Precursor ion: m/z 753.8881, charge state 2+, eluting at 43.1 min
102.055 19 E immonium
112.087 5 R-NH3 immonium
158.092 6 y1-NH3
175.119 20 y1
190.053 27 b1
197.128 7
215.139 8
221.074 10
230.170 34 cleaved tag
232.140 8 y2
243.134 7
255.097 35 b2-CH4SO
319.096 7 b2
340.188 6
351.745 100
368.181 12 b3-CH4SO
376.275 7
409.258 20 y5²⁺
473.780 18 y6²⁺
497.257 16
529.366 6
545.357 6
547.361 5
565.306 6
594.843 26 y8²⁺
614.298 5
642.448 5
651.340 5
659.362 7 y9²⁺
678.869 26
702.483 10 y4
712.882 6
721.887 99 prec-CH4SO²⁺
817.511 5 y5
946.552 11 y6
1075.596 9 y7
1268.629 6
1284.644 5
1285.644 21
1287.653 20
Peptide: (ac)-M(ox)ELEEDLK(tmt)GR [secure, 99%]
Mods: acetylation on the N-terminus, oxidation on M1 and a TMT 6/10/11-plex tag on K8
Molecular formula: C60[13C]4H108N15[15N]O23S
Precursor error: +1.2 ppm
Cleavages seen: 8 of 9
Protein: ATP-dependent translocase ABCB1 (Abcb1a, P21447)
Protein positions: 1-10
Organism: Mus musculus
Measured neutral mass: 1505.762 Da
Residues whose order the peaks leave open: L7-K8

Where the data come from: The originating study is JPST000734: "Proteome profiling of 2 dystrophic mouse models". Derived from Mus musculus. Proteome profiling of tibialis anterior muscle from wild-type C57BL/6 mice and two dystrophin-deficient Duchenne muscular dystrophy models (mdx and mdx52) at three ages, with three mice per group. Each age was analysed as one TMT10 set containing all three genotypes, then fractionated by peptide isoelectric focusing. The sample: strain: C57BL/6 background; material: tibialis anterior muscle; health: mixed: healthy and Duchenne muscular dystrophy models; time: 16 weeks of age; multiplexed genotypes: wild type, mdx, mdx52 (3 mice each); fraction: IEF fraction 15. Proteolysis was carried out with trypsin. Measured on Q Exactive (HCD).